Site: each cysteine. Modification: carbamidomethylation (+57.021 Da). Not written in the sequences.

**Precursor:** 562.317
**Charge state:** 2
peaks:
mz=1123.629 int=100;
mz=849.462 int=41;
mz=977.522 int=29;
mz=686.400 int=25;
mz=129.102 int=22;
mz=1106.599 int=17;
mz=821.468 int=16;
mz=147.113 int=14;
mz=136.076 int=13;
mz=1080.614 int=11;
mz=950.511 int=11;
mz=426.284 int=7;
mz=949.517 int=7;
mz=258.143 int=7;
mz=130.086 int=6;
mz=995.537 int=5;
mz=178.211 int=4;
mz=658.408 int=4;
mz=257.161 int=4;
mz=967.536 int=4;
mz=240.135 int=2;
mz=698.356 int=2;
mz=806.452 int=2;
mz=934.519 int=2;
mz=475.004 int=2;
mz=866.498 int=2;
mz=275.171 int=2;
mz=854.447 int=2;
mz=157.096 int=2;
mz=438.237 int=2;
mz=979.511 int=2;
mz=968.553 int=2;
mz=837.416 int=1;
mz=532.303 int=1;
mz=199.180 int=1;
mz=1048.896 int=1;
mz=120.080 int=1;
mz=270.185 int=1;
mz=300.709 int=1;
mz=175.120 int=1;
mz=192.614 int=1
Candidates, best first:
1. [Carbamyl]-IIRPYYQK, probability 80%
Fragment assignments: {"129.10": "a1+", "130.09": "y1-NH3+", "136.08": "immonium Y", "147.11": "y1+", "157.10": "b1+", "257.16": "y2-H2O+", "258.14": "y2-NH3+", "270.19": "b2+", "275.17": "y2+", "426.28": "b3+", "438.24": "y3+", "658.41": "a5+", "686.40": "b5+", "698.36": "y5+", "821.47": "a6+", "837.42": "y6-NH3+", "849.46": "b6+", "854.45": "y6+", "950.51": "y7-NH3+", "967.54": "y7+", "977.52": "b7+", "1123.63": "parent+"}

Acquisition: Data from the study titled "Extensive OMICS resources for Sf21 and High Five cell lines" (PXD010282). Organisms in this study: Spodoptera frugiperda and Trichoplusia ni. Enzyme: trypsin. These are deconvoluted peaks, so an ion of higher charge, the precursor included, can appear at its 1+ m/z.